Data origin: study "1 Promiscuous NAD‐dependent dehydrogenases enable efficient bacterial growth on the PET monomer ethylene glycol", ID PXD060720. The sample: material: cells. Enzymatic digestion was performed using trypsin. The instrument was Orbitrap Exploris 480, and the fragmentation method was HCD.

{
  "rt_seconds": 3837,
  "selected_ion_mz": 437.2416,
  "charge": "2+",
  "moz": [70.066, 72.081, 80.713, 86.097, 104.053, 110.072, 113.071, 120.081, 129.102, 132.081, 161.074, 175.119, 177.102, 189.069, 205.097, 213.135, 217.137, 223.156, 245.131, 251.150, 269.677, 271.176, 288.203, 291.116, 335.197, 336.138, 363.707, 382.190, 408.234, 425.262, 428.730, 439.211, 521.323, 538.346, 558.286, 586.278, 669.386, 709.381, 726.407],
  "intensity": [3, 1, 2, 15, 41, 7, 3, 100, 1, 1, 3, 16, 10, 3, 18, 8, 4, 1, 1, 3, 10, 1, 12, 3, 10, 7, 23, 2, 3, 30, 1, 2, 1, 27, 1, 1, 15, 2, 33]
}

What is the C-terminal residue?
Arginine, R.

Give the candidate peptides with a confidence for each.
1) FGMLHLR (confident, 99%)

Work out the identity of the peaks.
{"Imm-F": 120.081, "Imm-M": 104.053, "y6": 726.407, "y3": 425.262, "y4": 538.346, "y6^2": 363.707, "b2": 205.097, "y1": 175.119, "y5": 669.386, "Imm-L/I": 86.097, "y2": 288.203, "y4^2": 269.677, "y5^2": 335.197, "a2": 177.102, "b3": 336.138, "Imm-H": 110.072, "int ML-CO": 217.137, "int LH": 251.150, "int GM": 189.069, "int GM-CO": 161.074, "y3-NH3": 408.234, "y6-NH3": 709.381, "int MLH": 382.190, "int GMLH": 439.211, "a5": 558.286, "y4-NH3": 521.323, "int ML": 245.131, "y2-NH3": 271.176, "int LH-CO": 223.156, "b5": 586.278, "parent-NH3^2": 428.730}

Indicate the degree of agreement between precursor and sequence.
The calculated m/z is 437.2418, so the error is -0.5 ppm.

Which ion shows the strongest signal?
The peak at m/z 120.081 comes from Imm-F, that is, the immonium ion of phenylalanine.

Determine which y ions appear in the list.
y1, y2, y3, y4, y5 and y6.